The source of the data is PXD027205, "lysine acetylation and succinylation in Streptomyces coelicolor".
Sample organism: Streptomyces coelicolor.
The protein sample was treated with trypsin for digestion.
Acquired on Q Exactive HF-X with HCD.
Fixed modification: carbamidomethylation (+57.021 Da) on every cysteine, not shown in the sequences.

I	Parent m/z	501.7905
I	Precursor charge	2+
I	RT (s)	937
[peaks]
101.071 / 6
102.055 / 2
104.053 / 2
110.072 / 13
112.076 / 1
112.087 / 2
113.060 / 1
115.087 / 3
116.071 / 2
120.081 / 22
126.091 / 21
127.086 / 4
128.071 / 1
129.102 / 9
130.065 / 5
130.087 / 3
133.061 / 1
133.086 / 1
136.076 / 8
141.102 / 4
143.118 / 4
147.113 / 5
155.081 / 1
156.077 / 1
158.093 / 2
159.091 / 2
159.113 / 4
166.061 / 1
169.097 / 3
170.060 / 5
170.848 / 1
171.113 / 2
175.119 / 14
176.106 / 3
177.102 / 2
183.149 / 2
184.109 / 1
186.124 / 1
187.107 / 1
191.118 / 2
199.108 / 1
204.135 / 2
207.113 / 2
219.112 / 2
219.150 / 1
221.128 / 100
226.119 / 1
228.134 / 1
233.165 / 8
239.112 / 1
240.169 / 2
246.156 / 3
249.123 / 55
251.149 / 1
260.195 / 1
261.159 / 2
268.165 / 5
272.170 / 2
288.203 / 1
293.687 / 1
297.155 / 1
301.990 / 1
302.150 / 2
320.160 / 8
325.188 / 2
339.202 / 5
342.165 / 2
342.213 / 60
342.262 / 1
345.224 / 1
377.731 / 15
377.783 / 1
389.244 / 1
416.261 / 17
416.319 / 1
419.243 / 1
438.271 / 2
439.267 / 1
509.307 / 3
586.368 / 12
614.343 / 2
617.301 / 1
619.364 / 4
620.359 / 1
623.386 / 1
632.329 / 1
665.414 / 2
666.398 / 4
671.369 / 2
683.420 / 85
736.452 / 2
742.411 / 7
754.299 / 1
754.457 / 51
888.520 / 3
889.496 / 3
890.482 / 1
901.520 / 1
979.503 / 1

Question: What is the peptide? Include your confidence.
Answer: TFAPK(ac)GLAR (firm)

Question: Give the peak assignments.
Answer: 175.12 -> y1, 246.16 -> y2, 416.26 -> y4, 586.37 -> y5, 293.69 -> y5^2+, 683.42 -> y6, 342.21 -> y6^2+, 754.46 -> y7, 377.73 -> y7^2+, 901.52 -> y8, 249.12 -> b2, 320.16 -> b3, 158.09 -> y1-17, 666.40 -> y6-17, 302.15 -> b3-18, 221.13 -> a2, 141.10 -> internal-AP-28, 169.10 -> internal-AP, 171.11 -> internal-GL, 191.12 -> internal-FA-28, 219.11 -> internal-FA, 228.13 -> internal-K(ac)G, 240.17 -> internal-PK(ac)-28, 268.17 -> internal-PK(ac), 325.19 -> internal-PK(ac)G, 339.20 -> internal-APK(ac), 438.27 -> internal-PK(ac)GL, 509.31 -> internal-PK(ac)GLA, 112.09 -> immonium R-17, 120.08 -> immonium F, 126.09 -> immonium K(ac)-17, 143.12 -> immonium K(ac)